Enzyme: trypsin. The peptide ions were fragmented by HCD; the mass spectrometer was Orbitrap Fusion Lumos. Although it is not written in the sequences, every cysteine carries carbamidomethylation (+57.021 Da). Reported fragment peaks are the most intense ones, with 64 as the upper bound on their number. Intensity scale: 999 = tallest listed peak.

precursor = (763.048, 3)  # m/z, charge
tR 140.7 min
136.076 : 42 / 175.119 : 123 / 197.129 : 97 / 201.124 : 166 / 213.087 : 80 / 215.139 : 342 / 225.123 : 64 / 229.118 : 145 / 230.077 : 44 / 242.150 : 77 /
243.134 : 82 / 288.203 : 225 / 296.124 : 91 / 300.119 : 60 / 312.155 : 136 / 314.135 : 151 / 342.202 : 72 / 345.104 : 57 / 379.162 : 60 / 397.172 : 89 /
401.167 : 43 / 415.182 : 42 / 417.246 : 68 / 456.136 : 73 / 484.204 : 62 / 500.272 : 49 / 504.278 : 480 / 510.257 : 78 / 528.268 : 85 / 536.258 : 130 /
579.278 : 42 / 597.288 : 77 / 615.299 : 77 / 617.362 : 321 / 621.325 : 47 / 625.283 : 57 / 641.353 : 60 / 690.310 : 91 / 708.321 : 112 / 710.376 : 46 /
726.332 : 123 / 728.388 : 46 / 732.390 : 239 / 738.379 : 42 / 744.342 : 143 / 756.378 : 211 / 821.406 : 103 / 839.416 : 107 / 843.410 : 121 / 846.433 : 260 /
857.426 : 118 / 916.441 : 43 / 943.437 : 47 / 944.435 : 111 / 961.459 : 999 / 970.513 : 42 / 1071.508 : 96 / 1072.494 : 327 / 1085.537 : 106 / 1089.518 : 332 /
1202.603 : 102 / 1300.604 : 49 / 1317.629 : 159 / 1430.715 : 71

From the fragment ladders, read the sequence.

A neutral mass of 2286.122 Da follows from the precursor at m/z 763.048 with charge 3+.

y series, C-terminal residue first, counted from water plus a proton (19.018):
y1 175.119: +156.101 = R
y2 288.203: +113.084 = L/I
y3 417.246: +129.043 = E
y4 504.278: +87.032 = S
y5 617.362: +113.084 = L/I
y6 732.390: +115.028 = D
y7 846.433: +114.043 = N
y8 961.459: +115.026 = a mass that would fit D
y9 1089.518: +128.059 = Q
y10 1202.603: +113.085 = L/I
y11 1317.629: +115.026 = D
y12 1430.715: +113.086 = L/I
Delta mass, final y ion to intact peptide (MH+): 856.41 = a gap (residues unknown)

b ladder (N-terminus first), start = proton (1.007):
b2 243.134: +242.127 = a mass that would fit E + L/I, or K + N
b 744.342: +501.208 = a gap (residues unknown)
b 857.426: +113.084 = L/I
b 970.513: +113.087 = L/I
b 1085.537: +115.024 = D

Partial sequence: [242.127 Da][501.208 Da]LLDLQ[115.026 Da]NDLSELR. L is written for L/I.

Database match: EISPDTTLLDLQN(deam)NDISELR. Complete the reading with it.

242.127 = EI (calculated 242.127)
501.208 = SPDTT (calculated 501.207)
115.026 = N(deam) (calculated 115.027)
Whole peptide: calculated 2286.123 Da, measured 2286.122.

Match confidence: good, 95%
Assignments:
  175.119 y1
  288.203 y2
  417.246 y3
  504.278 y4
  617.362 y5
  732.390 y6
  846.433 y7
  961.459 y8
  1089.518 y9
  1202.603 y10
  1317.629 y11
  1430.715 y12
  243.134 b2
  744.342 b7
  857.426 b8
  970.513 b9
  1085.537 b10
  944.435 y8-NH3
  1071.508 y9-H2O
  1072.494 y9-NH3
  536.258 y9-H2O 2+
  1300.604 y11-NH3
  225.123 b2-H2O
  312.155 b3-H2O
  625.283 b6-H2O
  726.332 b7-H2O
  839.416 b8-H2O
  215.139 a2
  201.124 int(IS)
  213.087 int(PD)
  229.118 int(LD)
  230.077 int(N(deam)N)
  242.150 int(LQ)
  296.124 int(PDT-H2O)
  300.119 int(SPD)
  314.135 int(PDT)
  342.202 int(LLD)
  345.104 int(N(deam)ND)
  401.167 int(SPDT)
  415.182 int(PDTT)
  528.268 int(PDTTL)
  641.353 int(PDTTLL)